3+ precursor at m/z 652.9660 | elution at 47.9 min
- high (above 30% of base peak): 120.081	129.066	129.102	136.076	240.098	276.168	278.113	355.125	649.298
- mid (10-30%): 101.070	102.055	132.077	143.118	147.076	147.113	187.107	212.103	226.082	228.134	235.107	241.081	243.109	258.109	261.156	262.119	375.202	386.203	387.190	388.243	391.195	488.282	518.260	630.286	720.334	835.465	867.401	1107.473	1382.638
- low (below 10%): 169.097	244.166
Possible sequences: {"EQYNLANQEFAMNQEK": 0.90}
Theoretical neutral mass: 1955.8683 Da
Bonds covered: 6 of 15
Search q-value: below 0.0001
Annotated peaks:
immonium F: 120.081
b2-H2O: 240.098
immonium Y: 136.076
internal-YN: 278.113
y1-H2O: 129.102
y5: 649.298
a1: 102.055
y7: 867.401
internal-NQ: 243.109
y4: 518.260
y6: 720.334
b2: 258.109
immonium Q: 101.070
y1: 147.113
y9-NH3: 1107.473
y3-NH3: 387.190
b5-H2O: 630.286
internal-YNL: 391.195
internal-NL: 228.134
b2-NH3: 241.081
y3-H2O: 386.203

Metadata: Sample conditions: material: cell pellet. Digested with trypsin. Which instrument? Q Exactive.